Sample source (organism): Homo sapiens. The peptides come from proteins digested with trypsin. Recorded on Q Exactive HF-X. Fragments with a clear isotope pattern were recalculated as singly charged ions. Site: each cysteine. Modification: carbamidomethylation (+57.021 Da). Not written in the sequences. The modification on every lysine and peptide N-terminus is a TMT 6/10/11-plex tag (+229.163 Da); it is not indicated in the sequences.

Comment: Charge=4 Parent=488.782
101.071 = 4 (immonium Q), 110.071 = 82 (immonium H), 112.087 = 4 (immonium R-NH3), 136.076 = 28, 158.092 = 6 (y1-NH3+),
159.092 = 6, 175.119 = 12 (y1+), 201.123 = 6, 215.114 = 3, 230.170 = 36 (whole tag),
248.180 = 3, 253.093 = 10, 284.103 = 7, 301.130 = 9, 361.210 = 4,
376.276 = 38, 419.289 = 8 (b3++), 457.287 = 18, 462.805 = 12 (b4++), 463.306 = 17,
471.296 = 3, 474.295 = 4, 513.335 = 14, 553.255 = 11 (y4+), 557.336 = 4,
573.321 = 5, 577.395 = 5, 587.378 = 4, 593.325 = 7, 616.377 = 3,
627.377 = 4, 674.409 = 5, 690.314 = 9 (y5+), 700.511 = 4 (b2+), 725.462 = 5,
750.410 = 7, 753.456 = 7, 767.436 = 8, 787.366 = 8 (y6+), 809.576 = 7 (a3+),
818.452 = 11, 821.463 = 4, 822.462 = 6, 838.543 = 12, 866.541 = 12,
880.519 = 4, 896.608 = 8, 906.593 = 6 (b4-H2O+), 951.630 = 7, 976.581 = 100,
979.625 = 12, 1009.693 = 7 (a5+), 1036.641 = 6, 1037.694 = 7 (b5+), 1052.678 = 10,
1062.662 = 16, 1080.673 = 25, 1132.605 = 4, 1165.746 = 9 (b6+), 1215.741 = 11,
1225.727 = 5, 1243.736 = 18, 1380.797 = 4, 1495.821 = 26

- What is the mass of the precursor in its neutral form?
  Neutral mass = 4 × (m/z − 1.00728) = 1951.099 Da.

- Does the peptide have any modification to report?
  No.

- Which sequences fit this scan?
  KLHSLQPHACFR
Reliability: 0.99
Other candidates: n/a